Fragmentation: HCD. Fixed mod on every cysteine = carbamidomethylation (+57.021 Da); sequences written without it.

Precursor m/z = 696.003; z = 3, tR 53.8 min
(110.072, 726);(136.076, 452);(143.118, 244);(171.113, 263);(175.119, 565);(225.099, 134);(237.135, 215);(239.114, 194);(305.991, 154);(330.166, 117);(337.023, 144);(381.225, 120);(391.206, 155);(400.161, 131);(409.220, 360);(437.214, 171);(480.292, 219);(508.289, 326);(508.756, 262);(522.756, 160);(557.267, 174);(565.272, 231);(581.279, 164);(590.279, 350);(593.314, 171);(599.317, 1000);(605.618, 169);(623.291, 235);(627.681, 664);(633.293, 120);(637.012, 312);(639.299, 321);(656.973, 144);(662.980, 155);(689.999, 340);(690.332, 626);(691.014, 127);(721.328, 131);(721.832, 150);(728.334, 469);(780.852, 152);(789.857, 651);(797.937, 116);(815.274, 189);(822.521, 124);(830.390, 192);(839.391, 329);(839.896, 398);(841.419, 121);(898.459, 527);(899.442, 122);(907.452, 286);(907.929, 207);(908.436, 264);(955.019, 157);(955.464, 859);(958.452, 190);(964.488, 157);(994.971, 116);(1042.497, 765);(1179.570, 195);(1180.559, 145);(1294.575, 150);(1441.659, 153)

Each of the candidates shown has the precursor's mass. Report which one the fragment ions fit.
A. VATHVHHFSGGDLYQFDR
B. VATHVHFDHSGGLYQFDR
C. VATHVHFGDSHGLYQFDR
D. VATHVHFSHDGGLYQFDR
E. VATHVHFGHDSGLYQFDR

B.

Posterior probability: 99%
Peak annotations:
- 110.072: imm(H)
- 136.076: imm(Y)
- 143.118: a2+
- 171.113: b2+
- 175.119: y1+
- 225.099: internal HS
- 237.135: internal HV
- 239.114: internal TH
- 381.225: a4+
- 391.206: b4-H2O+
- 400.161: internal HFD
- 409.220: b4+
- 437.214: y3+
- 480.292: a5+
- 508.289: b5+
- 522.756: b9++
- 557.267: b10-H2O++
- 565.272: y4+
- 581.279: y10-H2O++
- 590.279: y10++
- 605.618: y15+++
- 623.291: b12++
- 639.299: y16+++
- 662.980: y17+++
- 689.999: parent-H2O+++
- 690.332: parent-NH3+++
- 721.328: y12++
- 721.832: y12++ 13C
- 728.334: y5+
- 780.852: y13-H2O++
- 789.857: y13++
- 830.390: y14-H2O++
- 839.391: y14++
- 839.896: y14++ 13C
- 841.419: y6+
- 907.452: b8+
- 907.929: y15++
- 908.436: y15++ 13C
- 955.464: y8+
- 958.452: y16++
- 1042.497: y9+
- 1179.570: y10+
- 1294.575: y11+
- 1441.659: y12+